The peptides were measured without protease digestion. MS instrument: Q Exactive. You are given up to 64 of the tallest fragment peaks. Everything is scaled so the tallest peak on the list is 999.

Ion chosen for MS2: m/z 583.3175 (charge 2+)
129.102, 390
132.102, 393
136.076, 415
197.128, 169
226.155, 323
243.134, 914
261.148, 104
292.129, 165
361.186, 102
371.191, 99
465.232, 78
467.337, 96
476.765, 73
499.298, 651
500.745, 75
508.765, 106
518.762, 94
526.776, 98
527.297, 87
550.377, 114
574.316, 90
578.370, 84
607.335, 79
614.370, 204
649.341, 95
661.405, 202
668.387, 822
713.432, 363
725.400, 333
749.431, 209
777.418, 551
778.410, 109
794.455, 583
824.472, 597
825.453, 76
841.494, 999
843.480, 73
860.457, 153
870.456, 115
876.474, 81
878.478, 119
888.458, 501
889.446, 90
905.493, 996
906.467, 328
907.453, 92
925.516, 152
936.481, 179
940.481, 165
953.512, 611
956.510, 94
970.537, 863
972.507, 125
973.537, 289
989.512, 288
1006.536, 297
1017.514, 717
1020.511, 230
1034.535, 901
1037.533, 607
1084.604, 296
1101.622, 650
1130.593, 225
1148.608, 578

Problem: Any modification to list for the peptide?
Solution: Yes, as follows: oxidation on M5.

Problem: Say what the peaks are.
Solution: y1 = 132.102, Imm-Y = 136.076, b2 = 226.155, y2-H2O = 243.134, y2 = 261.148, y3-H2O = 371.191, b4 = 467.337, b8-H2O++ = 508.765, parent-H2O++ = 574.316, b5 = 614.370, PKLM[Oxidation]Y internal = 649.341, b6-CH4SO = 713.432, b7-CH4SO = 841.494, b7-NH3 = 888.458, b7 = 905.493, y7 = 940.481, b8-CH4SO = 970.537, y8-CH4SO = 973.537, a8 = 1006.536, b8-NH3 = 1017.514, y8-NH3 = 1020.511, b8 = 1034.535, y8 = 1037.533

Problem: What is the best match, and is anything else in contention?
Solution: {"KPKLM[Oxidation]YQEL": "99%"}

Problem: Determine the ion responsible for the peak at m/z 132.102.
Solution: The ion observed at m/z 132.102 is y1. It represents the last residue (L), charge 1+.

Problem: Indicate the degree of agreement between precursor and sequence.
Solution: From the calculated m/z, 583.3179, an error of -0.7 ppm follows.

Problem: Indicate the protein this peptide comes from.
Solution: 5'-3' exonuclease PLD3 (PLD3, Q8IV08), residues 2 to 10.

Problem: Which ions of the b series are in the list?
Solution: b2, b4, b5, b7 and b8.